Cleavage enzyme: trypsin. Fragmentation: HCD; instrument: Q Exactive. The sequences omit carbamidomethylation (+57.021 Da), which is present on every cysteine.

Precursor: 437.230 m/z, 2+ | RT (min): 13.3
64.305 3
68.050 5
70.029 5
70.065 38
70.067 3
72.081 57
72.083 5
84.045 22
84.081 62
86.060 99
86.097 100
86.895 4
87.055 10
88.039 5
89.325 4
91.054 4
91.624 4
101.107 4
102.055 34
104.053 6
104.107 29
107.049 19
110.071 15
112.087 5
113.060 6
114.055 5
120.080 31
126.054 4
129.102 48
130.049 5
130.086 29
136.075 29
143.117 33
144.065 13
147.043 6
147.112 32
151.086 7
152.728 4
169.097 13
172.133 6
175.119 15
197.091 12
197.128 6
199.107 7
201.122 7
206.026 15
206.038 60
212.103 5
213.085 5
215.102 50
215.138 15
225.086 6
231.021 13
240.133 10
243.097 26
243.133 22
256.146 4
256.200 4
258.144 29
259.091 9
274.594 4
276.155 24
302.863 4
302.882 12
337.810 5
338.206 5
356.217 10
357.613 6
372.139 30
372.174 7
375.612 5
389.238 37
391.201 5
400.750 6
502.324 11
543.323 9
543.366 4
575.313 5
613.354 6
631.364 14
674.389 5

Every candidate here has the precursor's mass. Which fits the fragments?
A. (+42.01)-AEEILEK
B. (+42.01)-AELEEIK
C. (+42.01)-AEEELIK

A
The matched b and y ions number 8 for A, 5 for B and 6 for C.

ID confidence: 85%
Labelled peaks:
- y1 +K, 147.112
- y2 +E, 276.155
- y3 +L, 389.238
- y4 +I, 502.324
- y5 +E, 631.364
- b1 +(+42.01)-A, 114.055
- b2 +E, 243.097
- b3 +E, 372.139
- y1-H2O, 129.102
- y1-NH3, 130.086
- y2-H2O, 258.144
- y5-H2O, 613.354
- b2-H2O, 225.086
- a1, 86.060
- a2, 215.102
- internal-EIL-H2O, 338.206
- internal-EIL, 356.217
- internal-EEI, 372.174
- Imm-E-H2O, 84.045
- Imm-K-NH3, 84.081
- Imm-L/I, 86.097
- Imm-K, 101.107
- Imm-E, 102.055